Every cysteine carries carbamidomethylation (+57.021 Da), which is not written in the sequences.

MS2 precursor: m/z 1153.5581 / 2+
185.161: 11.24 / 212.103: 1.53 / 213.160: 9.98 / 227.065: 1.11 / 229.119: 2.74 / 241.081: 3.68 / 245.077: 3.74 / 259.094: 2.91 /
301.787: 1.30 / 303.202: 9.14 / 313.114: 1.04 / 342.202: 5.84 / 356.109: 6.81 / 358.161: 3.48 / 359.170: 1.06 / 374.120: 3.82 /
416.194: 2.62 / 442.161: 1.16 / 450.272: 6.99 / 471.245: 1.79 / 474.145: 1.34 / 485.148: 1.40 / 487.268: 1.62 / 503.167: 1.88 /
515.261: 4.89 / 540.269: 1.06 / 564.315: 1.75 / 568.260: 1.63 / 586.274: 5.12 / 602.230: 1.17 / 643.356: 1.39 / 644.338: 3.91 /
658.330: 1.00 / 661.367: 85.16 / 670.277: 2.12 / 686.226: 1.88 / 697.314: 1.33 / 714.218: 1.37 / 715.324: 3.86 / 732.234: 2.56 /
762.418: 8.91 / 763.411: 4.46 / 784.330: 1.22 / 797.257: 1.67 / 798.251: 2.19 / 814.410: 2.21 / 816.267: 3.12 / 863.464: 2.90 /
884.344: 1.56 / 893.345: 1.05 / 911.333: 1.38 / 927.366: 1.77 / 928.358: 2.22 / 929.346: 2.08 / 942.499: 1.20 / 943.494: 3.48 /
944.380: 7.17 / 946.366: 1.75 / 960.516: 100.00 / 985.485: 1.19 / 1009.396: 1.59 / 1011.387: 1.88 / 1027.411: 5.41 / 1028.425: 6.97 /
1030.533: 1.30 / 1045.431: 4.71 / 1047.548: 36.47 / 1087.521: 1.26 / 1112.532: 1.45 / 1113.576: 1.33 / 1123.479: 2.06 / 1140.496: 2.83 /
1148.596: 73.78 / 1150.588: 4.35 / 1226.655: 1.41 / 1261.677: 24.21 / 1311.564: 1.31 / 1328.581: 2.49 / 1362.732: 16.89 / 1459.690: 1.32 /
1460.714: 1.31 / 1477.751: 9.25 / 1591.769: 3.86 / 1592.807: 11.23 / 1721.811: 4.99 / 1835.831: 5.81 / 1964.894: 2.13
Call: LVEEDENDTITSPTTPNFGVK (prob. 99%)
Intensity explained: 81%
Cleavages seen: 17 of 20
Source protein: cAMP-dependent protein kinase regulatory subunit (SMACR_03233, A0A8S9A2G6)
Organism: Sordaria macrospora
Observed mass: 2305.102 Da
Stretches of unproven order: L1-V2, G19-K21
Interpreted peaks: 212.103 [internal-PN] | 213.160 [b2] | 227.065 [internal-ED-H2O] | 229.119 [internal-VE] | 241.081 [internal-EE-H2O] | 245.077 [internal-ED] | 259.094 [internal-EE] | 303.202 [y3] | 342.202 [b3] | 356.109 [internal-EED-H2O] | 358.161 [internal-VEE] | 359.170 [internal-PNF] | 374.120 [internal-EED] | 416.194 [internal-PNFG] | 450.272 [y4] | 471.245 [b4] | 474.145 [internal-DEND] | 515.261 [internal-PNFGV] | 564.315 [y5] | 568.260 [b5-H2O] | 586.274 [b5] | 644.338 [y6-NH3] | 661.367 [y6] | 715.324 [b6] | 762.418 [y7] | 863.464 [y8] | 927.366 [b8-NH3] | 942.499 [y9-H2O] | 943.494 [y9-NH3] | 944.380 [b8] | 960.516 [y9] | 1027.411 [b9-H2O] | 1030.533 [y10-NH3] | 1045.431 [b9] | 1047.548 [y10] | 1140.496 [b10-H2O] | 1148.596 [y11] | 1261.677 [y12] | 1328.581 [b12-H2O] | 1362.732 [y13] | 1460.714 [y14-NH3] | 1477.751 [y14] | 1964.894 [y18]

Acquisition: Species sampled: Sordaria macrospora. The sample: strain: R19027 (wild type); genotype: wild type; genome: PRJNA391581; material: mycelium; time: 7 days; medium: BMM liquid medium; method: trypsin digestion, pH 8. The protein sample was treated with trypsin for digestion.